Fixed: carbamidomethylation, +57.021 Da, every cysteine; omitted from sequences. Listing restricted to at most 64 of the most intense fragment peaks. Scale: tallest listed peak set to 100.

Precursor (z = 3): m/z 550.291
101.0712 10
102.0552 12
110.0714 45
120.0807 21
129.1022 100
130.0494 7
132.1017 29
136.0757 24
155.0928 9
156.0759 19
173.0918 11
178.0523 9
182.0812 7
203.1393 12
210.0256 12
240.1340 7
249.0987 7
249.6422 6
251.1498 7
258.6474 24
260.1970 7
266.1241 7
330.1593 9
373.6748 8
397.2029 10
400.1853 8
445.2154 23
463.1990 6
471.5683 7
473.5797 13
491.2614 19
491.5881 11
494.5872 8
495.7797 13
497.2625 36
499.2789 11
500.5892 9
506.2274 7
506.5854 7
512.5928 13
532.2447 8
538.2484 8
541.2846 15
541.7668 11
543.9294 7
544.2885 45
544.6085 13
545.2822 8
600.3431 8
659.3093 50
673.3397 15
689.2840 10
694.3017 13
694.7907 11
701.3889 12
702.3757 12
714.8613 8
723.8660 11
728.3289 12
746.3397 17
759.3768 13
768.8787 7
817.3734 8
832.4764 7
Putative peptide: GRGSSVDSATKKGNTAL
Confidence: high
Modifications: none
Elemental formula: C66H117N23O26
Theoretical neutral mass: 1647.8540 Da
Share of listed intensity explained: 32%
Protein: Ankyrin-2 (ANK2, Q01484)
Residues whose order the peaks leave open: G1-S5, T10-N14
Fragment annotation:
* 132.1017 = y1
* 203.1393 = y2
* 330.1593 = b7²⁺
* 373.6748 = b8²⁺
* 400.1853 = b9-H2O²⁺
* 445.2154 = b5
* 495.7797 = y10²⁺
* 544.2885 = b6
* 544.6085 = prec-NH3³⁺
* 659.3093 = b7
* 673.3397 = b14²⁺
* 714.8613 = b15-H2O²⁺
* 723.8660 = b15²⁺
* 728.3289 = b8-H2O
* 746.3397 = b8
* 759.3768 = b16²⁺
* 817.3734 = b9
* 832.4764 = y8

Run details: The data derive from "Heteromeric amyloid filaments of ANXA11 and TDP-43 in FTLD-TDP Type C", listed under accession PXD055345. The sample analysed here came from Homo sapiens. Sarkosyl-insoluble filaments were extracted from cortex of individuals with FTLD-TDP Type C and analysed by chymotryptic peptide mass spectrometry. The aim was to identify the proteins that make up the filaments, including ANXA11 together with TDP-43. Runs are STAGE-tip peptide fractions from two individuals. Sample details: material: prefrontal cortex, sarkosyl-insoluble filament extract; clinical group: FTLD-TDP type C; extract: sarkosyl-insoluble, chymotrypsin digest; fraction: 1. Digestion: chymotrypsin. The measurements used Q Exactive Plus as the mass spectrometer and HCD for fragmentation.